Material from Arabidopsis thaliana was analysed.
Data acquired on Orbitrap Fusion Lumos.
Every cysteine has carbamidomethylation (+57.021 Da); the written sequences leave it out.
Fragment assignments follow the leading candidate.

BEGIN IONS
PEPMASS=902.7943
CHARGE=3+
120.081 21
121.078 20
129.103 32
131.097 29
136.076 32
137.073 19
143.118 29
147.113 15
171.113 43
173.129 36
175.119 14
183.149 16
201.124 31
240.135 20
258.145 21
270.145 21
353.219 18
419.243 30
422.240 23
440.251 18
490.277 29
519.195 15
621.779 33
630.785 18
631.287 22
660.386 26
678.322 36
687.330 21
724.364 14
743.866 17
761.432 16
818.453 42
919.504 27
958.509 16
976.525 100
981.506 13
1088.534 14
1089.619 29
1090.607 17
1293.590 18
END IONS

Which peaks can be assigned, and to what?
m/z 175.119: y1
m/z 419.243: y3
m/z 490.277: y4
m/z 660.386: y6
m/z 761.432: y7
m/z 818.453: y8
m/z 919.504: y9
m/z 976.525: y10
m/z 1089.619: y11
m/z 630.785: b11(2+)
m/z 687.330: b12(2+)
m/z 743.866: b13(2+)
m/z 958.509: y10-H2O
m/z 519.195: b4-H2O
m/z 621.779: b11-H2O(2+)
m/z 678.322: b12-H2O(2+)
m/z 143.118: int. LG-CO
m/z 171.113: int. LG
m/z 120.081: immonium F
m/z 631.287: b11(2+) M+1
m/z 1090.607: y11 M+1

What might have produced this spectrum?
#1 EM(+15.99)LM(+15.99)PKDPNATIIMLGTGTGIAPFR - almost certain, 98%

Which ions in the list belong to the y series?
y1, y3, y4, y6, y7, y8, y9, y10 and y11.